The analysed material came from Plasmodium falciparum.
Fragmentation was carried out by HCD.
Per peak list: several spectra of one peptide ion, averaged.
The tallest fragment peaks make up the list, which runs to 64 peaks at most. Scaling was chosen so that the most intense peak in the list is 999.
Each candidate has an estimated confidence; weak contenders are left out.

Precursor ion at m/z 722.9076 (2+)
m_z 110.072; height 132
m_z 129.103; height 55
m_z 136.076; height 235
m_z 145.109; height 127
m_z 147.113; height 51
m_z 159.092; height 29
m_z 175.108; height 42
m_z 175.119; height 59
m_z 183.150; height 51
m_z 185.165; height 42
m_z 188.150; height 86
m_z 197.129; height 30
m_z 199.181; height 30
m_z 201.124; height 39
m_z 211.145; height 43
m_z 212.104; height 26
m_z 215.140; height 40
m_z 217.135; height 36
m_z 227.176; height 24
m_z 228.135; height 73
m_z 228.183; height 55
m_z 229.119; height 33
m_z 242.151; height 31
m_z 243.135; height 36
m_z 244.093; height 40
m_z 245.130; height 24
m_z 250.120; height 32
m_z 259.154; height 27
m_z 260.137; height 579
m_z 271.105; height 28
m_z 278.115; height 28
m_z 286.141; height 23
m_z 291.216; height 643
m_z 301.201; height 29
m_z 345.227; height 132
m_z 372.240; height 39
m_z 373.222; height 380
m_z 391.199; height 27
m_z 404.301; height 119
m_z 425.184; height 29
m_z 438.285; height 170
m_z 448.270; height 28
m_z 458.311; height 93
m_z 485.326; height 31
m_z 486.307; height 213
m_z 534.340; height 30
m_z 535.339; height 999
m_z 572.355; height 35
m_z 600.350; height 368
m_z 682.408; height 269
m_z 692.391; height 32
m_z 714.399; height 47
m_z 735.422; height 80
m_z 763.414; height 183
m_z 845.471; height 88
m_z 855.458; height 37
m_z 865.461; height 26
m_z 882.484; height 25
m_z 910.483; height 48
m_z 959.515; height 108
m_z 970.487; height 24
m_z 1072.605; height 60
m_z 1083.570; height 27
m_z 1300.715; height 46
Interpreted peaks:
ion	m/z
y1 +K(+144.10)	291.216
y2 +F	438.285
y3 +P	535.339
y4 +F	682.408
y5 +Y	845.471
y6 +N	959.515
y7 +L	1072.605
b1 +(+144.10)-D	260.137
b2 +I	373.222
b3 +L	486.307
b4 +N	600.350
b5 +Y	763.414
b6 +F	910.483
a2	345.227
a3	458.311
a4	572.355
a5	735.422
a6	882.484
precursor-NH3++	714.399
int. IL-CO	199.181
int. FP-CO	217.135
int. IL	227.176
int. LN	228.135
int. FP	245.130
int. NY-CO	250.120
int. NY	278.115
int. LNY	391.199
int. NYF	425.184
Y immonium	136.076
whole tag	145.109
Match: (+144.10)-DILNYFPFK(+144.10)
Confidence in the match: confident
Modified residues: an iTRAQ 4-plex tag on the N-terminus and an iTRAQ 4-plex tag on K9
Formula: C66[13C]6H105N13[15N]2O16
Calculated monoisotopic mass: 1443.8006 Da
Bond coverage: 8 of 8